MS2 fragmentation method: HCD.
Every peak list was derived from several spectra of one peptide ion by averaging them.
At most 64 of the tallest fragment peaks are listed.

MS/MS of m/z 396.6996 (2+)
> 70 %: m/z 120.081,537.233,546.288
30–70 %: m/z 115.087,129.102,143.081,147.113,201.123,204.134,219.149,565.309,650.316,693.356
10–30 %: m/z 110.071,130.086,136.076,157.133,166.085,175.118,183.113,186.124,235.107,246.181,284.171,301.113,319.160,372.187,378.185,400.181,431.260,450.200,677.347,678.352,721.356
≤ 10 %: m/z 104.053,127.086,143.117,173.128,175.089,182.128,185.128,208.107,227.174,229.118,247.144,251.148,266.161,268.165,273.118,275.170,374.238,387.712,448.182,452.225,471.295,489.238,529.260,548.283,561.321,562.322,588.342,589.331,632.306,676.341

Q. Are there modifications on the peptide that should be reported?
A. No, there is none to report.

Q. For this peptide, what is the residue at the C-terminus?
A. It is lysine (K).

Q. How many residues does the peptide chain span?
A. 8 residues in total.

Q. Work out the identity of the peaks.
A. y1 (147.113); y2 (204.134); y3 (319.160); y4 (450.200); y5 (537.233); y6 (650.316); y7 (721.356); b2 (143.081); y1-18 (129.102); y1-17 (130.086); y2-18 (186.124); y6-18 (632.306); a2 (115.087); immonium M (104.053)

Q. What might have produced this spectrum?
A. AALSMDGK [confident]

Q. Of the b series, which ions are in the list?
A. b2.

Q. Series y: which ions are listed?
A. y1, y2, y3, y4, y5, y6 and y7.